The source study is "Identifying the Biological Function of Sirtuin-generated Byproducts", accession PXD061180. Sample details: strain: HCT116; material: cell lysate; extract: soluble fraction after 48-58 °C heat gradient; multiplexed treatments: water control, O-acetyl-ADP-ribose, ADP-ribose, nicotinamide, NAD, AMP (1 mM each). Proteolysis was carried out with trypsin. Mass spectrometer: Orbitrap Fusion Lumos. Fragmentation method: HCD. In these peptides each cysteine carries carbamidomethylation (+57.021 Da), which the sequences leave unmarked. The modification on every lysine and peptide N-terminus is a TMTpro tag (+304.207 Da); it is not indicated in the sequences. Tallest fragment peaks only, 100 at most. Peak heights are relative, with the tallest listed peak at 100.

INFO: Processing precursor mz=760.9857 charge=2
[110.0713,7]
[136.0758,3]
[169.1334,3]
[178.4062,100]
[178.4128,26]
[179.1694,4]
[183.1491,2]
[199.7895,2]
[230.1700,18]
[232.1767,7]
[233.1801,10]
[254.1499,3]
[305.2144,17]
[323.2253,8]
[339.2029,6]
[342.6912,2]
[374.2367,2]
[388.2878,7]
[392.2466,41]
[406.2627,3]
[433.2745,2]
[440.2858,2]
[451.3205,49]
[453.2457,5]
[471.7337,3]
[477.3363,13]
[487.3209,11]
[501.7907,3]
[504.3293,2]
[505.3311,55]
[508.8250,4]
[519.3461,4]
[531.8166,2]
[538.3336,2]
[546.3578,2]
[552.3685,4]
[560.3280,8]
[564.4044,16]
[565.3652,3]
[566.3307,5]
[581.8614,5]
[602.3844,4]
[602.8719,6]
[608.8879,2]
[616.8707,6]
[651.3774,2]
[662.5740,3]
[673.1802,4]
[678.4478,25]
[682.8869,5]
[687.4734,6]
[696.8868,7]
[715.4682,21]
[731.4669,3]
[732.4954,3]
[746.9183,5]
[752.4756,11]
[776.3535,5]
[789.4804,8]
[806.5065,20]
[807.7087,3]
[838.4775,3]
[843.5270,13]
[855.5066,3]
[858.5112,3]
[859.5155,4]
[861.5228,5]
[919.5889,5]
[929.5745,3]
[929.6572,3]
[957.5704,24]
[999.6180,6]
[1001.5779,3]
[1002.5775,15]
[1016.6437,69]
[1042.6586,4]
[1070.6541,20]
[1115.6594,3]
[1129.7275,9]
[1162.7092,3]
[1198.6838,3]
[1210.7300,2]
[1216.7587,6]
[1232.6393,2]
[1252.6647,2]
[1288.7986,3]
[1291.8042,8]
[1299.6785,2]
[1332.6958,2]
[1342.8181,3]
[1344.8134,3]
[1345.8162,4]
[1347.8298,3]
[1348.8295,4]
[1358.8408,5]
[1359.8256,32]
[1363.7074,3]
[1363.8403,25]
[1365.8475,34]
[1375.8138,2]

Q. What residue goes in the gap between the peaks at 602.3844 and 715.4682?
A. Measured gap 113.0838 versus residue mass 113.0841: a match to leucine or isoleucine (L/I).

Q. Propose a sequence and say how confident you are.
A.
1. SLPIQNIK - very strong

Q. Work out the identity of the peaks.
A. y1+ 451.3205, y2+ 564.4044, y3+ 678.4478, y4+ 806.5065, y5+ 919.5889, y6+ 1016.6437, y6++ 508.8250, y7+ 1129.7275, y7++ 565.3652, b1+ 392.2466, b2+ 505.3311, b3+ 602.3844, b4+ 715.4682, b5+ 843.5270, b6+ 957.5704, b7+ 1070.6541, y4-NH3+ 789.4804, y6-NH3+ 999.6180, b2-H2O+ 487.3209, a2+ 477.3363, a4+ 687.4734, a6+ 929.5745, a7+ 1042.6586, p-NH3++ 752.4756, int(PIQ) 339.2029, int(PIQN) 453.2457, int(PIQNI) 566.3307, whole tag 305.2144

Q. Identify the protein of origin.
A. Zinc finger MIZ domain-containing protein 1 (ZMIZ1, Q9ULJ6), residues 397 to 404.

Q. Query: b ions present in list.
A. b1, b2, b3, b4, b5, b6 and b7.